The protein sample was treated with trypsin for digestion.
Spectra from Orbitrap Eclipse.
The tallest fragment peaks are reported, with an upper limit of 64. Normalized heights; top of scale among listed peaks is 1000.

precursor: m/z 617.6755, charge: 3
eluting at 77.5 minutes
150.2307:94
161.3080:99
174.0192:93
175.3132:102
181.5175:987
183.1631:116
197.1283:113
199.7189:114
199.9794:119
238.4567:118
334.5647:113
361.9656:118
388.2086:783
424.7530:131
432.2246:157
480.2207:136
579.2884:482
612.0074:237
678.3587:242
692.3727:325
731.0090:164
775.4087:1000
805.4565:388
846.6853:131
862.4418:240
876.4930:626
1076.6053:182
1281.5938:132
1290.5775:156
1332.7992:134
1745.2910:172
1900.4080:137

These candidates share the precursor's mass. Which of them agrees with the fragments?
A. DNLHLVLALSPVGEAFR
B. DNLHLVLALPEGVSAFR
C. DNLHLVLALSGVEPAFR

A. Matched fragment ions of the b and y series: 10 for A, 5 for B and 8 for C.

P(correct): 0.99
Assigned peaks: 775.4087: y7 | 388.2086: y7^2+ | 876.4930: b8 | 579.2884: y5 | 805.4565: b7 | 692.3727: b6 | 678.3587: y6 | 862.4418: y8 | 1076.6053: b10 | 480.2207: b4 | 197.1283: PV internal